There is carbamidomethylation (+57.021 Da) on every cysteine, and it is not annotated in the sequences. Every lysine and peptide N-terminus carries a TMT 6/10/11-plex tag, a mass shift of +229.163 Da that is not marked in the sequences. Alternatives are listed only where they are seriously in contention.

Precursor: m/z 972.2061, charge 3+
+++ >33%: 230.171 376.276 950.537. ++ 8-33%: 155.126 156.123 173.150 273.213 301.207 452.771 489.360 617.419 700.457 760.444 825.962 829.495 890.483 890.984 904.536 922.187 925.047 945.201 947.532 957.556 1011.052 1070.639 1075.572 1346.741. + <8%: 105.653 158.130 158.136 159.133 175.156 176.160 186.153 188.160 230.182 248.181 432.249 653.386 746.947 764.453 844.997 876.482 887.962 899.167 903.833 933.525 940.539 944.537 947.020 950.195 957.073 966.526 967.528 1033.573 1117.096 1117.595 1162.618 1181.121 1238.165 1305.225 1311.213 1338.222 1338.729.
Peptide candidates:
* AMKDEEKMELQEM(+15.99)QLK via the M+1 peak (highly likely)
Modified residues: oxidation on M13; Calculated monoisotopic mass: 2912.5833 Da; Intensity explained: 68%; Order not fixed by the main ion series: K3-D4
Interpreted peaks:
y1 +K: 376.28
y2 +L: 489.36
y3 +Q: 617.42
y4 +M(+15.99): 764.45
b1 +A: 301.21
b2 +M: 432.25
b4 +KD: 904.54
b4++: 452.77
b5 +E: 1033.57
b6 +E: 1162.62
b7++ +K: 760.44
b8++ +M: 825.96
b9++ +E: 890.48
b10++ +L: 947.02
b11++ +Q: 1011.05
b12++ +E: 1075.57
y4-CH4SO: 700.46
y5-CH4SO: 829.50
y6-CH4SO: 957.56
y7-CH4SO: 1070.64
a1: 273.21
precursor-CH4SO+++: 950.54
whole tag: 230.17
b9++ isotope: 890.98

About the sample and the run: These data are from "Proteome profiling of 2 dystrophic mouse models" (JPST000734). The analysed material came from Mus musculus. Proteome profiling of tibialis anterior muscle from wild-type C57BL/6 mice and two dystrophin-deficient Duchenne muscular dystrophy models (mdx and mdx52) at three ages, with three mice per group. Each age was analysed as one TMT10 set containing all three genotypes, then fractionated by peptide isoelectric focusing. Recorded for this sample: strain: C57BL/6 background; material: tibialis anterior muscle; health: mixed: healthy and Duchenne muscular dystrophy models; time: 16 weeks of age; multiplexed genotypes: wild type, mdx, mdx52 (3 mice each); fraction: IEF fraction 62. For digestion, trypsin was used. The fragmentation method was HCD, and the measurements were made on Q Exactive.